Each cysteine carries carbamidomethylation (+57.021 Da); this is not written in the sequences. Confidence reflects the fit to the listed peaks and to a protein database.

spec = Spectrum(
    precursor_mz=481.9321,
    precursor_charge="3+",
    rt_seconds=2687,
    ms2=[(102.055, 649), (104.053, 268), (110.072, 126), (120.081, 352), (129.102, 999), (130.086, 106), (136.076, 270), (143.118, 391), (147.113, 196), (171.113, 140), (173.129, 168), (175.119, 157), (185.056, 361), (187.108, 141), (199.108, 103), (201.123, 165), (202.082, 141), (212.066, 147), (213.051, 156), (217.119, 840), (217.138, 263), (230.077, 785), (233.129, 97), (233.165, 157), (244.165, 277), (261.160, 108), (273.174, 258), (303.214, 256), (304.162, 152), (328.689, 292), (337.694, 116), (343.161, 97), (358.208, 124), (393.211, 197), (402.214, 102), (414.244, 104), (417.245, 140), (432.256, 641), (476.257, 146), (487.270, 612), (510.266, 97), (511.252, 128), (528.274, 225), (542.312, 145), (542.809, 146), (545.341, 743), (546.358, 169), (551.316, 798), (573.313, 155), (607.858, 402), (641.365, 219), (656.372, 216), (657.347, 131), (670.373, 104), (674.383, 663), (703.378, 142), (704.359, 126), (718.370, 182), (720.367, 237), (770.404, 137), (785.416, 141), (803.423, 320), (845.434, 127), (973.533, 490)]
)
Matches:
1. DNLKGLEELERK	99%
Molecular formula: C61H106N18O22
Theoretical neutral mass: 1442.7729 Da
Error: +1.1 ppm
Explained intensity: 67%
Bonds covered: 10 of 11
Species: Homo sapiens
Neutral mass: 1442.774 Da
Residues whose order the peaks leave open: D1-N2
Peak labels: 102.055 -> immonium E, 129.102 -> y1-H2O, 130.086 -> y1-NH3, 143.118 -> internal GL-CO, 147.113 -> y1, 171.113 -> internal GL, 202.082 -> a2, 212.066 -> b2-H2O, 213.051 -> b2-NH3, 230.077 -> b2, 273.174 -> y4++, 303.214 -> y2, 328.689 -> y5-H2O++, 337.694 -> y5++, 343.161 -> b3, 393.211 -> y6-H2O++, 402.214 -> y6++, 414.244 -> y3-H2O, 432.256 -> y3, 476.257 -> parent-NH3+++, 487.270 -> y8++, 510.266 -> b5-H2O, 511.252 -> b5-NH3, 528.274 -> b5, 542.312 -> y9-H2O++, 542.809 -> y9-H2O++ 13C, 545.341 -> y4, 551.316 -> y9++, 607.858 -> y10++, 641.365 -> b6, 656.372 -> y5-H2O, 674.383 -> y5, 770.404 -> b7, 785.416 -> y6-H2O, 803.423 -> y6, 973.533 -> y8

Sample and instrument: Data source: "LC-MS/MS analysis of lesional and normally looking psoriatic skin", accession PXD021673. Organism of origin: Homo sapiens. Sample details: material: healthy skin; clinical group: healthy volunteer. Protein digestion was performed with trypsin. The instrument was Q Exactive, and the fragmentation method was HCD.